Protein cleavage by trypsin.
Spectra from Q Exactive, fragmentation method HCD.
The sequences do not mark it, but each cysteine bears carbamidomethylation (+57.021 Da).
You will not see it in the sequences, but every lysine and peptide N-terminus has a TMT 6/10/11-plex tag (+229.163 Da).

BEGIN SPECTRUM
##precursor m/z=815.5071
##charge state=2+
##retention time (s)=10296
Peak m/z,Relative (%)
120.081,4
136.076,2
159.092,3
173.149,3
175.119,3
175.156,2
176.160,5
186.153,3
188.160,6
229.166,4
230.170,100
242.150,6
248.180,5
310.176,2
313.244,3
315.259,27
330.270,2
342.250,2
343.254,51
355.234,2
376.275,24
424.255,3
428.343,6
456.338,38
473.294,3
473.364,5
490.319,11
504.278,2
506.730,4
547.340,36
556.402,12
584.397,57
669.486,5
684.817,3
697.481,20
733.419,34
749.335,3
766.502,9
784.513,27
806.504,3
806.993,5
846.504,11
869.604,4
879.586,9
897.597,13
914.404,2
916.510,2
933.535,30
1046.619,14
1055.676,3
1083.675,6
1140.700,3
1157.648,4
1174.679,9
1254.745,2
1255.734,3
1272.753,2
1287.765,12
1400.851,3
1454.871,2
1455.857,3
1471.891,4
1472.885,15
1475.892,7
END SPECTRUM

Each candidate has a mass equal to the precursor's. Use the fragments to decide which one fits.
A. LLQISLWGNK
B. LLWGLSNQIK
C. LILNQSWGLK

Candidate A: LLQISLWGNK. Matched b and y ions stand at 18 for A, 6 for B and 6 for C.

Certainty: secure, 99%
Labelled peaks: intact tag at 230.170; b3 at 584.397; b1 at 343.254; b2 at 456.338; y3 at 547.340; y4 at 733.419; y6 at 933.535; b5 at 784.513; a1 at 315.259; y1 at 376.275; b4 at 697.481; y7 at 1046.619; b6 at 897.597; a3 at 556.402; y9 at 1287.765; y2 at 490.319; y5 at 846.504; b6-H2O at 879.586; b5-H2O at 766.502; y8 at 1174.679; internal-LQ at 242.150; b7 at 1083.675; a2 at 428.343; a4 at 669.486; prec-NH3 2+ at 806.993; y8-NH3 at 1157.648; a6 at 869.604; imm(W) at 159.092; a7 at 1055.676; b8 at 1140.700; y2-NH3 at 473.294; prec-H2O 2+ at 806.504; internal-LQI at 355.234; b9 at 1254.745; y6-NH3 at 916.510